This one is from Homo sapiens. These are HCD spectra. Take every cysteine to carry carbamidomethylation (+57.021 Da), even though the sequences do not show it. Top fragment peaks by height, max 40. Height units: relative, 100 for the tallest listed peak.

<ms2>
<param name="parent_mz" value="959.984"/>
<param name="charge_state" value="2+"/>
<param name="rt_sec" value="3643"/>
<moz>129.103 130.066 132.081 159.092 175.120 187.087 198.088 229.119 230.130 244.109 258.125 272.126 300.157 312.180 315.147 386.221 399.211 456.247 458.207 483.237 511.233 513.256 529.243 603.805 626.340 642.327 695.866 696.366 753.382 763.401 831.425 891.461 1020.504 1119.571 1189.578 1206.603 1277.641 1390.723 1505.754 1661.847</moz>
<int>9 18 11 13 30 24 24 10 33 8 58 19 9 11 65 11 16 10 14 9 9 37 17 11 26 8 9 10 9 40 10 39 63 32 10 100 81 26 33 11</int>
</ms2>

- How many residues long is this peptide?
  Length: 17 residues.

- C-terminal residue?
  Arginine, symbol R.

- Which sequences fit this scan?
  AWGVDLASVEQHINSHR
P(correct): 99%
Runners-up: none

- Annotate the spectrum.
  159.092,imm W
175.120,y1
229.119,DL internal
230.130,a2
244.109,WG internal
258.125,b2
272.126,GVD internal
300.157,DLA internal
312.180,y2
315.147,b3
399.211,y3
458.207,WGVD internal
511.233,b5-H2O
513.256,y4
529.243,b5
603.805,y10++
626.340,y5
642.327,b6
695.866,y12++
696.366,y12++ iso1
753.382,y13++
763.401,y6
831.425,y15++
891.461,y7
1020.504,y8
1119.571,y9
1189.578,y10-NH3
1206.603,y10
1277.641,y11
1390.723,y12
1505.754,y13
1661.847,y15